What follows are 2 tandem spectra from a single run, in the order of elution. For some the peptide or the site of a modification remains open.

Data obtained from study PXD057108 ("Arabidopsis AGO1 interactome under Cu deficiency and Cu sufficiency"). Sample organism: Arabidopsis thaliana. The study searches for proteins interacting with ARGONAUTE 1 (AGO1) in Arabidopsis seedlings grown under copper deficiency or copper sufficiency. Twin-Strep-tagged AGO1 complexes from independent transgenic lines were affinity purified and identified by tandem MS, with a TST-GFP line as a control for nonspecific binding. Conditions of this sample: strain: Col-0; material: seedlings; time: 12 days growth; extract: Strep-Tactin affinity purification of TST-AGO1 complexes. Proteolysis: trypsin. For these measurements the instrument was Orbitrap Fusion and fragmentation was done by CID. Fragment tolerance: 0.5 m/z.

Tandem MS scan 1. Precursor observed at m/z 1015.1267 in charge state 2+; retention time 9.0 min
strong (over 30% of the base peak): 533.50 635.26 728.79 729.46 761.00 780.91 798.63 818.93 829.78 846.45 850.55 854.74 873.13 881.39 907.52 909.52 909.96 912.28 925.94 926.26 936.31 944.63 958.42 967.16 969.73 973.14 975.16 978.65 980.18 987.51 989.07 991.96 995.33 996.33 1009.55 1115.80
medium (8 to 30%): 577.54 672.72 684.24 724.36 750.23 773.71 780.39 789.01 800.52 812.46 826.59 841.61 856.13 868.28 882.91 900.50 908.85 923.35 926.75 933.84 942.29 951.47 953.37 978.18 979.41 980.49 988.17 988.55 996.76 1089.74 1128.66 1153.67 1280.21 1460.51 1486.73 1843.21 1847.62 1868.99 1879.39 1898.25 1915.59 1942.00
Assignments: -
Match: unknown

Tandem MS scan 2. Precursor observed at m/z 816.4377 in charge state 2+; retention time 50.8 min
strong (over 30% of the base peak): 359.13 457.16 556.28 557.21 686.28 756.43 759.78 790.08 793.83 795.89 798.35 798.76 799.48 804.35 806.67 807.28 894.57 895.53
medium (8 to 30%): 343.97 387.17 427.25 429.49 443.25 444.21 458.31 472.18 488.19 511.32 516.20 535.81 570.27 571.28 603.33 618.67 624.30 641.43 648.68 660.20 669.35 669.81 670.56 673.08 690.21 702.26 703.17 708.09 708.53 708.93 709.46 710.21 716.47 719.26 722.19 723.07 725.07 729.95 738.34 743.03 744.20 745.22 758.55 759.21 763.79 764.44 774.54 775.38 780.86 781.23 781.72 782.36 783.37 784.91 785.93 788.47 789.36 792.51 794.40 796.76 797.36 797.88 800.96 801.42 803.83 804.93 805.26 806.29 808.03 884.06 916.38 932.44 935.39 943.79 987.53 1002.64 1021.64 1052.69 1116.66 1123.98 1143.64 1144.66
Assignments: -
Match: unknown